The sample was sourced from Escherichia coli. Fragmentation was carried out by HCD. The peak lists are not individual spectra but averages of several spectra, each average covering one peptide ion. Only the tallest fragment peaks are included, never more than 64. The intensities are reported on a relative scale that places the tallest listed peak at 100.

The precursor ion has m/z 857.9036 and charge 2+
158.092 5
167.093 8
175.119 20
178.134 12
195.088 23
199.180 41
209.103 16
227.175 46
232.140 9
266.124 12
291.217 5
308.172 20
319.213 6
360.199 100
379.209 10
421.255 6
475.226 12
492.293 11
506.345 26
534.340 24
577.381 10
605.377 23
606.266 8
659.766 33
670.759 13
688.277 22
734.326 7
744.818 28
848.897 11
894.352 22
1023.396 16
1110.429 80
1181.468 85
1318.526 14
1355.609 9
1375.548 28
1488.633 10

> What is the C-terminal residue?
R, arginine.

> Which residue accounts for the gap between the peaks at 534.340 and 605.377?
Observed 71.037, residue mass 71.037, matched to alanine (A).

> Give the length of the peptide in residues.
It has 16 residues.

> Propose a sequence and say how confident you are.
LLLGHASEC[Carbamidomethyl]QMDGAGR (99%)

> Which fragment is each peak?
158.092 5 y1-NH3
167.093 8 internal GH-CO
175.119 20 y1
178.134 12 ?
195.088 23 internal GH
199.180 41 a2
209.103 16 internal HA
227.175 46 b2
232.140 9 y2
266.124 12 internal GHA
291.217 5 ?
308.172 20 internal LGH
319.213 6 ?
360.199 100 y4
379.209 10 internal LGHA
421.255 6 internal LLGH
475.226 12 y5
492.293 11 ?
506.345 26 a5
534.340 24 b5
577.381 10 a6
605.377 23 b6
606.266 8 y6
659.766 33 y12++
670.759 13 ?
688.277 22 y13++
734.326 7 y7
744.818 28 y14++
848.897 11 precursor-H2O++
894.352 22 y8
1023.396 16 y9
1110.429 80 y10
1181.468 85 y11
1318.526 14 y12
1355.609 9 b12
1375.548 28 y13
1488.633 10 y14